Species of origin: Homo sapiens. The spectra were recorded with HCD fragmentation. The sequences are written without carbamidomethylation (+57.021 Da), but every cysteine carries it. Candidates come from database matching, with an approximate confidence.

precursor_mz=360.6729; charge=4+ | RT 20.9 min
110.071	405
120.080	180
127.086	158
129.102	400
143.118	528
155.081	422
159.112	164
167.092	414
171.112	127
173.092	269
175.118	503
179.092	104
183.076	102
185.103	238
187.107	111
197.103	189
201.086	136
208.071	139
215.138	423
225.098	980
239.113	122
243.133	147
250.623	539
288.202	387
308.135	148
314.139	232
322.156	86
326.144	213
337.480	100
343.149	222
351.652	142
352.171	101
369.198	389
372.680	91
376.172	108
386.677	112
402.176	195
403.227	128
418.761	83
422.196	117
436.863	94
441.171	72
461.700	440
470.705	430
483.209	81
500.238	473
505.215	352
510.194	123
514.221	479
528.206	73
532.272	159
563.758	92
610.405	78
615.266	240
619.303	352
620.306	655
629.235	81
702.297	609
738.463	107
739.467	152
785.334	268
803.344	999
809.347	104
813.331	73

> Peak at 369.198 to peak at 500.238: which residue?
For a gap of 131.040, the match is methionine (M), with residue mass 131.040.

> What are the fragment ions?
* 369.20 = y3 +HRG
* 185.10 = y3(2+)
* 500.24 = y4 +M
* 250.62 = y4(2+)
* 615.27 = y5 +D
* 308.14 = y5(2+)
* 702.30 = y6 +S
* 351.65 = y6(2+)
* 803.34 = y7 +T
* 402.18 = y7(2+)
* 470.71 = y8(2+) +H
* 314.14 = y8(3+)
* 514.22 = y9(2+) +S
* 343.15 = y9(3+)
* 563.76 = y10(2+) +V
* 376.17 = y10(3+)
* 243.13 = b2 +LE
* 352.17 = y3-17
* 483.21 = y4-17
* 785.33 = y7-18
* 461.70 = y8-18(2+)
* 505.22 = y9-18(2+)
* 215.14 = a2
* 143.12 = internal AV-28
* 159.11 = internal VS-28
* 171.11 = internal AV
* 173.09 = internal EA-28
* 183.08 = internal EA-18
* 187.11 = internal VS
* 197.10 = internal SH-28
* 201.09 = internal EA
* 225.10 = internal SH
* 239.11 = internal HT
* 326.14 = internal SHT
* 441.17 = internal HTSD
* 110.07 = imm(H)

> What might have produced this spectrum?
{"LEAVSHTSDMHRG": "99%"}